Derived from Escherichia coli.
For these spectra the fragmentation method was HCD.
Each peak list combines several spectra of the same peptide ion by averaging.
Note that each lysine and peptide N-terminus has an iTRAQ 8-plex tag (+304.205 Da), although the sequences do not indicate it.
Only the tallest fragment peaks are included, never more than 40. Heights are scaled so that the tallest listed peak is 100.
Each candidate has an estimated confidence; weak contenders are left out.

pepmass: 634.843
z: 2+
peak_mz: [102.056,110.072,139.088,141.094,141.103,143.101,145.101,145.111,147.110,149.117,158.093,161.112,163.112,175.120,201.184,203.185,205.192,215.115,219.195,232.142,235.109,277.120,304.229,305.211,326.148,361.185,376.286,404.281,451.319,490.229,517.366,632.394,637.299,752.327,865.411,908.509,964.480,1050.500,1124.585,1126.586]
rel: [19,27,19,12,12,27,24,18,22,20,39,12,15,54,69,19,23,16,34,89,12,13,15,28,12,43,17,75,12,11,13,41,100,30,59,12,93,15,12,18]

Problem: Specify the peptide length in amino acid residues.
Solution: It contains 8 residues.

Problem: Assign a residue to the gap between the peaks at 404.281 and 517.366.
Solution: The spacing of 113.085 matches leucine or isoleucine (L/I), whose residue mass is 113.084.

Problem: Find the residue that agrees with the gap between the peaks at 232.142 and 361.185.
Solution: The step is 129.043; glutamate (E) has residue mass 129.043 and matches it.

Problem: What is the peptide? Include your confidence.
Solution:
1) VLDFEEGR (prob. 0.99)

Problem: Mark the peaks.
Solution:
immonium E 102.056
y1-NH3 158.093
y1 175.120
y2-NH3 215.115
y2 232.142
internal-FE 277.120
intact tag 305.211
y3 361.185
a1 376.286
b1 404.281
y4 490.229
b2 517.366
b3 632.394
y5 637.299
y6 752.327
y7 865.411
b5 908.509

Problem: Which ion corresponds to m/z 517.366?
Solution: The annotation at m/z 517.366 is b2, which stands for the first 2 residues (VL), charge 1+.

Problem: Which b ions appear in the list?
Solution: b1, b2, b3 and b5.